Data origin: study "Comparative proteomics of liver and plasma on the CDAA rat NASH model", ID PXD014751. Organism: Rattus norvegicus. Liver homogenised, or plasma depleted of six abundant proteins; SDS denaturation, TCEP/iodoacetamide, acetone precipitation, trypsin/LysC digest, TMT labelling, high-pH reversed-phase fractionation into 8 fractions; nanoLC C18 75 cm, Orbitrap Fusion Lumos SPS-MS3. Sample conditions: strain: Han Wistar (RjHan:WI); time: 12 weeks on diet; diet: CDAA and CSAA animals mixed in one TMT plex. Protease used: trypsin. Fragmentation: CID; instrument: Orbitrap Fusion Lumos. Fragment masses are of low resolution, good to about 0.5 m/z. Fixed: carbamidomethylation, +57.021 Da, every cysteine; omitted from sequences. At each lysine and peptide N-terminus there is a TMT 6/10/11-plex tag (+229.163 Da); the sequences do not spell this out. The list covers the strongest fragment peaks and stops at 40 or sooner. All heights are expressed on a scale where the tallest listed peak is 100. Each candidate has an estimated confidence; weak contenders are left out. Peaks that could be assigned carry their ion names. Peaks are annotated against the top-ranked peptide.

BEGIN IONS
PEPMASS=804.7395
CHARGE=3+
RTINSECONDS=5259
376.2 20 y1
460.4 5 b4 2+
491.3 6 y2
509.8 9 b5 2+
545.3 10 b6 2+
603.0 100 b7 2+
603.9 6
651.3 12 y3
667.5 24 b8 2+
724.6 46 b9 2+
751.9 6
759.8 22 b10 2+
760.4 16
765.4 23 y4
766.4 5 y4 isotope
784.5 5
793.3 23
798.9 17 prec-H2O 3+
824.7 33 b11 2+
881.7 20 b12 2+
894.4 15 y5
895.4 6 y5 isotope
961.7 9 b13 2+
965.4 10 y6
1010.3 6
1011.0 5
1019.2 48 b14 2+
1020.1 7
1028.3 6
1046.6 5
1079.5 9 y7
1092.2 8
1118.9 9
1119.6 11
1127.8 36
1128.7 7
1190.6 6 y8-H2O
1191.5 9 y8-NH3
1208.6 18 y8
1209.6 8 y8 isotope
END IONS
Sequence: AKTCVADENAENCDK
How sure: high
Mods: only the fixed ones
Formula: C90[13C]12H169N24[15N]3O35S2
Theoretical neutral mass: 2411.2029 Da
Precursor error: -2.6 ppm
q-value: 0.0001
Protein: Albumin (Alb, P02770)
Residues: 74-88
Taxon: Rattus norvegicus
Observed mass: 2411.197 Da